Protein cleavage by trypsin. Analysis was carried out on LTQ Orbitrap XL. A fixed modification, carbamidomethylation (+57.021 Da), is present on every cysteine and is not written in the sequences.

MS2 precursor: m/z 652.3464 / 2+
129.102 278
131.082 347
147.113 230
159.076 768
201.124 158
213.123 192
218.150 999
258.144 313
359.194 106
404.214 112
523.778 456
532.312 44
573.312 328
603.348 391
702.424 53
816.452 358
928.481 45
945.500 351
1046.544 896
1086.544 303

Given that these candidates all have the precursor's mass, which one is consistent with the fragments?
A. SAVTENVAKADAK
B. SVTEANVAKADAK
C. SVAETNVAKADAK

Answer: A (SAVTENVAKADAK).

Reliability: 99%
Fragment matches: 147.113 (y1), 218.150 (y2), 404.214 (y4), 532.312 (y5), 603.348 (y6), 702.424 (y7), 816.452 (y8), 945.500 (y9), 1046.544 (y10), 523.778 (y10^2), 573.312 (y11^2), 159.076 (b2), 258.144 (b3), 359.194 (b4), 1086.544 (b11), 129.102 (y1-18), 201.124 (y2-17), 928.481 (y9-17), 131.082 (a2)